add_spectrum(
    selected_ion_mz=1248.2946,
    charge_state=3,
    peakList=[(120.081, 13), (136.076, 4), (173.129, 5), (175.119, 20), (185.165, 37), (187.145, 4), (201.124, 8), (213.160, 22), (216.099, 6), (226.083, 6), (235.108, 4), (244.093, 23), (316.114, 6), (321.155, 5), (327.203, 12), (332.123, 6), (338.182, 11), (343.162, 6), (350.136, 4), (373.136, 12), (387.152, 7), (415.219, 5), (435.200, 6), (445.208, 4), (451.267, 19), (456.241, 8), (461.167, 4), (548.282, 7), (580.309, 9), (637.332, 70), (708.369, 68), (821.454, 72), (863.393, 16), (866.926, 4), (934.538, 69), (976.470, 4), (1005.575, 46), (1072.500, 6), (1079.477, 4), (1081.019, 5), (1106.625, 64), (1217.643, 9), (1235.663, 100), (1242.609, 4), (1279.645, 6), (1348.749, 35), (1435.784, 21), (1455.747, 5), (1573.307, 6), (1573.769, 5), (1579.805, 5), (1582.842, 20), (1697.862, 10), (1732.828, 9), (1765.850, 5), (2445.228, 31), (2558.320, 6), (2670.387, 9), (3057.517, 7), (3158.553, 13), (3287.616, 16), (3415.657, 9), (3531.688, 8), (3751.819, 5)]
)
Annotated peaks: nothing assigned
Proposed peptides: no peptide assigned
Observed mass: 3741.862 Da

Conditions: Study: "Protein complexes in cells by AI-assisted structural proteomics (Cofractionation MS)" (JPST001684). Sample: Bacillus subtilis subsp. subtilis str. 168. The sample: strain: 168. Cleaved with trypsin. The spectra were recorded on Q Exactive.